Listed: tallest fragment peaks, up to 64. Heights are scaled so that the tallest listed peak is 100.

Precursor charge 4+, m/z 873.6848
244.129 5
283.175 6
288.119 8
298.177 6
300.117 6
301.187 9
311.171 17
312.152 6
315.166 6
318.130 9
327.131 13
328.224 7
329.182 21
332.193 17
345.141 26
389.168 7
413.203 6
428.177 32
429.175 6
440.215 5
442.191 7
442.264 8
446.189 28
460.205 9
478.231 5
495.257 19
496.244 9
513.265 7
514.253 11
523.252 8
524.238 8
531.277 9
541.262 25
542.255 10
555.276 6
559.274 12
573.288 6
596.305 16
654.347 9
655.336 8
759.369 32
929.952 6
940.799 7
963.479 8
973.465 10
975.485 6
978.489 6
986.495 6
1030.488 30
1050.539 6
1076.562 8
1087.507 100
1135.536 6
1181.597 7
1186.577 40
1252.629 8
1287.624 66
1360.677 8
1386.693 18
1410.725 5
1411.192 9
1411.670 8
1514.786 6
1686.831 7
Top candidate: TENTLLTTDAAFDKLGNGDKVTVGGVDYTYNAK (high)
Chemical formula: C152H239N39O55
Calculated monoisotopic mass: 3490.7104 Da
Share of listed intensity explained: 75%
Backbone bonds with an ion: 16 of 32
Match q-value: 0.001
Residues whose order the peaks leave open: T1-N3, T7-N17, G18-D19, V26-D27, N31-K33
Assignments:
244.129 5 internal-DK
283.175 6 none
288.119 8 internal-TDA
298.177 6 none
300.117 6 internal-TTD-H2O
301.187 9 none
311.171 17 internal-NTL-H2O
312.152 6 none
315.166 6 y_3-NH3
318.130 9 internal-TTD
327.131 13 b_3-H2O
328.224 7 internal-TLL
329.182 21 internal-NTL
332.193 17 y_3
345.141 26 b_3
389.168 7 internal-TTDA
413.203 6 none
428.177 32 b_4-H2O
429.175 6 none
440.215 5 none
442.191 7 none
442.264 8 internal-NTLL
446.189 28 b_4
460.205 9 none
478.231 5 y_4-NH3
495.257 19 y_4
496.244 9 none
513.265 7 none
514.253 11 none
523.252 8 none
524.238 8 none
531.277 9 a_5
541.262 25 b_5-H2O
542.255 10 none
555.276 6 none
559.274 12 b_5
573.288 6 none
596.305 16 y_5
654.347 9 b_6-H2O
655.336 8 b_6-NH3
759.369 32 y_6
929.952 6 none
940.799 7 y_27+++
963.479 8 none
973.465 10 y_8
975.485 6 none
978.489 6 y_28+++
986.495 6 none
1030.488 30 y_9
1050.539 6 none
1076.562 8 none
1087.507 100 y_10
1135.536 6 none
1181.597 7 none
1186.577 40 y_11
1252.629 8 none
1287.624 66 y_12
1360.677 8 none
1386.693 18 y_13
1410.725 5 none
1411.192 9 none
1411.670 8 none
1514.786 6 y_14
1686.831 7 y_16

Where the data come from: Digestion enzyme: trypsin. The data come from Q Exactive HF.